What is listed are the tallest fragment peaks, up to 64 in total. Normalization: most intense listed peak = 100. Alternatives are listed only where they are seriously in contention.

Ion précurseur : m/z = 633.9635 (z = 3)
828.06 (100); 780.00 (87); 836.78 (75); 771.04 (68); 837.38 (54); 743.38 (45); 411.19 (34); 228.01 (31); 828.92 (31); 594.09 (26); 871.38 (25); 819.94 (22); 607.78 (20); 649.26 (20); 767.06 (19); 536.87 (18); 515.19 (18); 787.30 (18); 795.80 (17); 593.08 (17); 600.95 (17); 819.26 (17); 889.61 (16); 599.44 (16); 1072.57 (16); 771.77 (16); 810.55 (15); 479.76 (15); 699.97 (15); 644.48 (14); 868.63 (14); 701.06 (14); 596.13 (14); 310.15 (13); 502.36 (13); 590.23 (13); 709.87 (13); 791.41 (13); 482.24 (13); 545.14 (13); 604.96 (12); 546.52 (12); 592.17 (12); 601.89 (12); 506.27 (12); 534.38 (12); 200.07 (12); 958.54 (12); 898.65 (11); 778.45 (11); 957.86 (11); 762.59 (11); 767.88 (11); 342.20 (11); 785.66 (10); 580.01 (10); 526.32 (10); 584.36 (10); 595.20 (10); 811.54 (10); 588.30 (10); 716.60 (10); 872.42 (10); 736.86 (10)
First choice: NINPSSSQNSQNFATYK
Confidence in the match: 0.99
Modified residues: none | Chemical formula: C80H122N24O30 | Backbone bonds with an ion: 12 of 16 | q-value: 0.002 | Measured neutral mass: 1898.869 Da | Peptide ends: one end was not made by the enzyme | Residues whose order the peaks leave open: N1-I2, P4-S5, N12-F13, Y16-K17
Assigned peaks: a2 = 200.07, b2 = 228.01, y2 = 310.15, b3 = 342.20, y3 = 411.19, y8++ = 479.76, y4 = 482.24, b10++ = 515.19, b5 = 526.32, y9++ = 536.87, y10++ = 600.95, y11++ = 644.48, b13++ = 709.87, y6 = 743.38, y14-H2O++ = 771.04, y14++ = 780.00, b15++ = 795.80, y15-H2O++ or b8 = 828.06, y15++ = 836.78, y7 = 871.38, y7 M+1 = 872.42, y8 = 958.54, y9 = 1072.57

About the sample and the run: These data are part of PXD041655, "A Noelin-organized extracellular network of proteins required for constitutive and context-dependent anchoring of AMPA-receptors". Species listed for the study: Mus musculus and Rattus norvegicus. The sample: method: Orbitrap Elite, nanoLC-MS/MS, CID top-10, positive; genotype: wild type; treatment: affinity purification with anti-GluA1-4 antibody mix. The digest was prepared with trypsin. Ions fragmented via CID. Fragment m/z values are accurate only to about 0.5.